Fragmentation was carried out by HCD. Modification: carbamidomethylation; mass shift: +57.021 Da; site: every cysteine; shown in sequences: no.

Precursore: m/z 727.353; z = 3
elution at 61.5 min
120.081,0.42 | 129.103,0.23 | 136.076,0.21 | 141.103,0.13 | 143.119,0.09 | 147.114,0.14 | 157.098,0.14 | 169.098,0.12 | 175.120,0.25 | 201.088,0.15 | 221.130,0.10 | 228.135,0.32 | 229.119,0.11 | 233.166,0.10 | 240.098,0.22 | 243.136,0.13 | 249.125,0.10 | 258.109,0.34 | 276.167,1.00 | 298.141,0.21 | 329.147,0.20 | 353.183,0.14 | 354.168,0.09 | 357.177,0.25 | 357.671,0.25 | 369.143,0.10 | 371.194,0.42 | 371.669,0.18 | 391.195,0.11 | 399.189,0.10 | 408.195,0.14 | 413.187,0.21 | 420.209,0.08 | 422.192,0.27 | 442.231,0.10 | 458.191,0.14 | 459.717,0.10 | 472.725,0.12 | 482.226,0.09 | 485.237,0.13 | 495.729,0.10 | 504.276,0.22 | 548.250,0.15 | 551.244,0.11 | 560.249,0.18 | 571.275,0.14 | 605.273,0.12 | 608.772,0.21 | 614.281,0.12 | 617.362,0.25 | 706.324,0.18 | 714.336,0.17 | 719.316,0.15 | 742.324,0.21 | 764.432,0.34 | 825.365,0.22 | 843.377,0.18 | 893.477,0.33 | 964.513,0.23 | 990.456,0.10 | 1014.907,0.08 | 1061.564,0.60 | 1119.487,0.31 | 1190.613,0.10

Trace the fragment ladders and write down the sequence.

The neutral mass of the precursor (m/z 727.353, 3+) is 2179.037 Da.

Here is the y series, read from the C-terminus and starting from water plus a proton (19.018):
y1 175.120: +156.102 = R
y2 276.167: +101.047 = T
y3 391.195: +115.028 = D
y4 504.276: +113.081 = L/I
y5 617.362: +113.086 = L/I
y6 764.432: +147.070 = F
y7 893.477: +129.045 = E
y8 964.513: +71.036 = A
y9 1061.564: +97.051 = P
y10 1190.613: +129.049 = E
Final y -> MH+: 989.43 = a gap that this step does not resolve

With a proton (1.007) as the starting point, the b ladder from the N-terminus reads:
b ion 548.250: +547.243 = a gap that this step does not resolve
b ion 605.273: +57.023 = G
b ion 742.324: +137.051 = H
b ion 843.377: +101.053 = T
b ion 990.456: +147.079 = F
b ion 1119.487: +129.031 = E

Together the steps give [547.243]GHTFEPAEFLLDTR, with each open stretch written as its mass. Read L as L or I.

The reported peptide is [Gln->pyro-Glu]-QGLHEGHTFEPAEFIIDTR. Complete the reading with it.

The gap of 547.243 is [Gln->pyro-Glu]-QGLHE, calculated 547.239.
Total: 2179.033 Da calculated, 2179.037 Da from the precursor.

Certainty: 99%
Ion assignments: {"175.120": "y1", "276.167": "y2", "391.195": "y3", "504.276": "y4", "617.362": "y5", "764.432": "y6", "893.477": "y7", "964.513": "y8", "1061.564": "y9", "1190.613": "y10", "548.250": "b5", "605.273": "b6", "742.324": "b7", "371.669": "b7++", "843.377": "b8", "422.192": "b8++", "990.456": "b9", "495.729": "b9++", "1119.487": "b10", "560.249": "b10++", "608.772": "b11++", "825.365": "b8-H2O", "413.187": "b8-H2O++", "551.244": "b10-H2O++", "714.336": "a7", "141.103": "int. PA-CO", "169.098": "int. PA", "201.088": "int. AE", "221.130": "int. TF-CO", "229.119": "int. ID", "249.125": "int. TF", "298.141": "int. EPA", "120.081": "immonium F"}